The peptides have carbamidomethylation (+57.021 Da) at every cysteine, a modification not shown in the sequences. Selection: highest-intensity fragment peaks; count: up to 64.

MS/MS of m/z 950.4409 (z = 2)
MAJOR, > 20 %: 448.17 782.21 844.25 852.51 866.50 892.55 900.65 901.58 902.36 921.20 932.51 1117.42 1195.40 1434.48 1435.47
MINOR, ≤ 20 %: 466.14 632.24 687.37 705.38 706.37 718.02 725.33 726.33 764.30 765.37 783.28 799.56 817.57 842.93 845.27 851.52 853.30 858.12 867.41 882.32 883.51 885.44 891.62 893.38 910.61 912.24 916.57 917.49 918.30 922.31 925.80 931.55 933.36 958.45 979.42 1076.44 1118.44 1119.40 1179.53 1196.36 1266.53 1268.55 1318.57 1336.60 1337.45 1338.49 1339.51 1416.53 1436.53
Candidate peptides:
#1 PAPTVPAAPS(+79.97)SPDATSEPK, toss-up, 55%
#2 PAPTVPAAPSS(+79.97)PDATSEPK, toss-up, 45%
Too few site-determining ions to place the modification firmly.
Protein: Cell cycle exit and neuronal differentiation protein 1 (Cend1, Q9JKC6); Residues: 80-98; Species: Mus musculus; Neutral mass: 1898.867 Da
Labelled peaks (best match): y6 at 632.24, y8 +PD at 844.25, y11 +PS(+79.97)S at 1195.40, y12 +A at 1266.53, y14 +PA at 1434.48, y17²⁺ +PTV at 866.50, b5 at 466.14, b8 +PAA at 705.38, b13 at 1268.55, b14 +A at 1339.51, y14-H3PO4 at 1336.60, y14-H2O at 1416.53, b5-H2O at 448.17, b8-H2O at 687.37, b11-H3PO4 at 958.45, precursor-H3PO4²⁺ at 901.58, b8 13C at 706.37, y8 13C at 845.27, y11 13C at 1196.36, y14 13C at 1435.47

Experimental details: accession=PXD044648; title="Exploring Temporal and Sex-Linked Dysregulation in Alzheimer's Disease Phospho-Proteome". The sample material stems from Mus musculus. Global hippocampal phosphoproteome profiling of the 5XFAD familial Alzheimer's disease mouse model versus wild-type mice across three ages (three, six and nine months) with equal numbers of males and females. These runs belong to the nine-month time point. Experimental condition: material: hippocampus; time: 9 months of age; extract: TiO2-enriched phosphopeptides. For digestion, trypsin was used. Instrument: LTQ Orbitrap Elite, CID. Fragment tolerance: 0.5 m/z.